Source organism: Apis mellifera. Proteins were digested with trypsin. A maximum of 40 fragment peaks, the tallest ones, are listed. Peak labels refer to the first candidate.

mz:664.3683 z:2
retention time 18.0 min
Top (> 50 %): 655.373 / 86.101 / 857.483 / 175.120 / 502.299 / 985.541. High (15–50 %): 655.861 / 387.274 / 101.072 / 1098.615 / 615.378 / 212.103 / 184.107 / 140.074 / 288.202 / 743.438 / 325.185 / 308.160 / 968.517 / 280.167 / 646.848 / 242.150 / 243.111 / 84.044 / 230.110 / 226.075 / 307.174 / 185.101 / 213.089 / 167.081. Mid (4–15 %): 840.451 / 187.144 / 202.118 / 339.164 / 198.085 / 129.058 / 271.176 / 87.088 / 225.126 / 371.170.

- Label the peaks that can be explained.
  y1 +R at 175.120 | y2 +L at 288.202 | y3 +V at 387.274 | y4 +D at 502.299 | y5 +L at 615.378 | y6 +Q at 743.438 | y7 +N at 857.483 | y8 +Q at 985.541 | y9 +L at 1098.615 | b2 +QT at 230.110 | y2-NH3 at 271.176 | y7-NH3 at 840.451 | y8-NH3 at 968.517 | b2-H2O at 212.103 | b2-NH3 at 213.089 | b3-H2O at 325.185 | a1 at 101.072 | a2 at 202.118 | precursor-H2O(2+) at 655.373 | precursor-NH3(2+) at 655.861 | int. LQ at 242.150 | int. QN at 243.111 | int. QNQ at 371.170 | imm. Q-NH3 at 84.044

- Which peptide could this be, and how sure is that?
  QTLQNQLDVLR, 0.99